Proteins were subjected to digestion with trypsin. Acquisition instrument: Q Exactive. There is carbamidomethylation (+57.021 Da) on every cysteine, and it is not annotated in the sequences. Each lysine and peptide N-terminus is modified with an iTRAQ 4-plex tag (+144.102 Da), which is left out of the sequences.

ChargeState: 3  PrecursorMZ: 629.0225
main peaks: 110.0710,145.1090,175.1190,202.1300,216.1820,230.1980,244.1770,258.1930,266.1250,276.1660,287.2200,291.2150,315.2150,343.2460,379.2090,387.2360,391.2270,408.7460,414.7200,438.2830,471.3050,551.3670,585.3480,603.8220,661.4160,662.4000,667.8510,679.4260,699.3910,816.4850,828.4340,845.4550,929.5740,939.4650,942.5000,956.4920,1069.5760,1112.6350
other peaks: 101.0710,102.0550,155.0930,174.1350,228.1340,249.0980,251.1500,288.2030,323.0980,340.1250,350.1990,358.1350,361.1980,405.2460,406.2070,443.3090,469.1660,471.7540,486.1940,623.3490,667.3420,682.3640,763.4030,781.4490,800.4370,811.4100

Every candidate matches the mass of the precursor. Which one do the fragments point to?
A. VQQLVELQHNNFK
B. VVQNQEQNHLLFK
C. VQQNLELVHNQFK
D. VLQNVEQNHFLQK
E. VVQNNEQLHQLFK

It is E, VVQNNEQLHQLFK.

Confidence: confident, 99%
Peaks accounted for: 291.22 [y1], 438.28 [y2], 551.37 [y3], 679.43 [y4], 816.49 [y5], 408.75 [y5(2+)], 929.57 [y6], 244.18 [b1], 343.25 [b2], 471.31 [b3], 585.35 [b4], 699.39 [b5], 828.43 [b6], 956.49 [b7], 1069.58 [b8], 603.82 [b9(2+)], 667.85 [b10(2+)], 661.42 [y4-H2O], 662.40 [y4-NH3], 763.40 [y11-NH3(2+)], 682.36 [b5-NH3], 811.41 [b6-NH3], 939.47 [b7-NH3], 216.18 [a1], 443.31 [a3], 800.44 [a6], 623.35 [prec-NH3(3+)], 228.13 [internal VQ], 251.15 [internal LH], 266.13 [internal HQ], 340.13 [internal NNE-H2O], 358.14 [internal NNE], 379.21 [internal QLH], 486.19 [internal QNNE], 101.07 [Imm-Q], 102.06 [Imm-E], 110.07 [Imm-H], 145.11 [intact tag]